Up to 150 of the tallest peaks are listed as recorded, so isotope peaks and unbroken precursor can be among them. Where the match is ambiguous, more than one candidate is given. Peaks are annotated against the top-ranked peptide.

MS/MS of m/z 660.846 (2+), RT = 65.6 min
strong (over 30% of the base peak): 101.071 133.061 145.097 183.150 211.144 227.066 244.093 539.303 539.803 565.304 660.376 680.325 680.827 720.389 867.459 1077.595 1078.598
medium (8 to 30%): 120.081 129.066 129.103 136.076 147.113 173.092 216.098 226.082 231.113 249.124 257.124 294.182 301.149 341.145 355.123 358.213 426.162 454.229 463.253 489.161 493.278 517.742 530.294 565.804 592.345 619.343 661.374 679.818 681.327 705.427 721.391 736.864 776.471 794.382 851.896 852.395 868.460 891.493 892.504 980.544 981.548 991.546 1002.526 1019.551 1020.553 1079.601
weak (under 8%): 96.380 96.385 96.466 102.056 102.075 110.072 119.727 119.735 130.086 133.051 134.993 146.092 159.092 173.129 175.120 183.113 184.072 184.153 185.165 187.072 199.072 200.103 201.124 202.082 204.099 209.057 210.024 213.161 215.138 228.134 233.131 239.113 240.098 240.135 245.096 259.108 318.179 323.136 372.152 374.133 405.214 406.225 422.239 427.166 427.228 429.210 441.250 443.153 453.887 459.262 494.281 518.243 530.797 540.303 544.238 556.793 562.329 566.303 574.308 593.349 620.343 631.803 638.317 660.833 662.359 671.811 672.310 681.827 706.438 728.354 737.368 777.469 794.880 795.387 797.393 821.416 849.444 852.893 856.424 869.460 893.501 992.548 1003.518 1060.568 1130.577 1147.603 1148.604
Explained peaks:
  147.11 y(1)
  406.23 y(4)
  463.25 y(5)
  619.34 y(7)
  720.39 y(8)
  867.46 y(9)
  980.54 y(10)
  1077.60 y(11)
  539.30 y(11)++
  244.09 b(2)
  341.15 b(3)
  454.23 b(4)
  129.10 y(1)-H2O
  130.09 y(1)-NH3
  201.12 y(2)-NH3
  849.44 y(9)-H2O
  1060.57 y(11)-NH3
  530.29 y(11)-H2O++
  226.08 b(2)-H2O
  227.07 b(2)-NH3
  323.14 b(3)-H2O
  216.10 a(2)
  301.15 internal-GVGS
  358.21 internal-PLF
  405.21 internal-FTGV
  459.26 internal-PLFT
  101.07 imm. Q
  120.08 imm. F
  102.08 imm. Q isotope
  245.10 b(2) isotope
  530.80 y(11)-H2O++ isotope
  539.80 y(11)++ isotope
  540.30 y(11)++ 2nd isotope
  620.34 y(7) isotope
  721.39 y(8) isotope
  868.46 y(9) isotope
  869.46 y(9) 2nd isotope
  981.55 y(10) isotope
  1078.60 y(11) isotope
  1079.60 y(11) 2nd isotope
Hits: {"DQPLFTGVGSTAK": "99%"}
Mods: none
Elemental formula: C58H93N15O20
Theoretical neutral mass: 1319.6721 Da
Matched intensity: 43%
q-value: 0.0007
From protein: Uncharacterized protein (WBGene00096456, A0A2A6B4K1)
Protein positions: 153-165
Observed mass: 1319.677 Da

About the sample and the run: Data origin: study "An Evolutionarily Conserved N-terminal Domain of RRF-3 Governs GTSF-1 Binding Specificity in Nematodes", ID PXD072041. Species listed for the study: Caenorhabditis briggsae and Pristionchus pacificus. The sample: material: whole animals (gravid adults); genotype: wild type; treatment: IgG control (rabbit IgG); time: adult; extract: immunoprecipitation. Digested with trypsin. Note that the data were acquired on Q Exactive Plus with HCD fragmentation.